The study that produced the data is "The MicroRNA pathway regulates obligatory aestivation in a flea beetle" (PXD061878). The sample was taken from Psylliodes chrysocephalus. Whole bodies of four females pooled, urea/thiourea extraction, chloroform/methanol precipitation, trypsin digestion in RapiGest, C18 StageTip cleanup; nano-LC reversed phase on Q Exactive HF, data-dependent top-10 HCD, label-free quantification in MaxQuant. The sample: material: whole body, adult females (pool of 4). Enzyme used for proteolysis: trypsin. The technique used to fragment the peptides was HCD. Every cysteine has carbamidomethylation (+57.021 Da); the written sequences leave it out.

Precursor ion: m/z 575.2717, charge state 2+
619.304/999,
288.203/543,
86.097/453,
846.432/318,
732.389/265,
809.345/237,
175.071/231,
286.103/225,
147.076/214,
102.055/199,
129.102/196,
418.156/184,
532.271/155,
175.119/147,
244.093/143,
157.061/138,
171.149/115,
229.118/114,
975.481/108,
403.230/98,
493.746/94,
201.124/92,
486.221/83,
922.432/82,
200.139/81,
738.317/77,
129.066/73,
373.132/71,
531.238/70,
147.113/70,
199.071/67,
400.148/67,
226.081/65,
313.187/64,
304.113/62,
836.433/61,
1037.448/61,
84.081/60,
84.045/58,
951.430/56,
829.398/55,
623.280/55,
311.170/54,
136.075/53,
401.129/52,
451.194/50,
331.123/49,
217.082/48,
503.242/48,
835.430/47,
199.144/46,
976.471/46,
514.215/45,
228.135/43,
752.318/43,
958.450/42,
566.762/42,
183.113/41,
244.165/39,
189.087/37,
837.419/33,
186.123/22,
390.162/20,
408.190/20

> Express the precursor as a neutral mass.
1148.529 Da, found by subtracting 1.00728 from the m/z and multiplying the difference by 2.

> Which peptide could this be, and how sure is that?
SSENISEDLR (prob. 0.99)

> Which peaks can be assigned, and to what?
[(619.304, "y5"), (288.203, "y2"), (86.097, "imm L/I"), (846.432, "y7"), (732.389, "y6"), (175.071, "b2"), (286.103, "b3-18"), (147.076, "a2"), (102.055, "imm E"), (418.156, "b4"), (532.271, "y4"), (175.119, "y1"), (244.093, "int. EN"), (157.061, "b2-18"), (975.481, "y8"), (403.230, "y3"), (201.124, "int. IS"), (200.139, "int. NI-28"), (531.238, "b5"), (199.071, "int. SE-18"), (400.148, "b4-18"), (226.081, "int. EN-18"), (304.113, "b3"), (84.045, "imm E-18"), (829.398, "y7-17"), (401.129, "b4-17"), (331.123, "int. SEN"), (217.082, "int. SE"), (503.242, "a5"), (514.215, "b5-17"), (228.135, "int. NI"), (958.450, "y8-17"), (566.762, "p-17^2"), (183.113, "int. IS-18"), (189.087, "int. SE-28"), (390.162, "a4")]
Apparently also in the isolation window: LDIGETACGSK/2 at m/z 575.77, with y1 147.113, b2 229.118, y4 451.194, y6 623.280, y7 752.318, y8 809.345, y9 922.432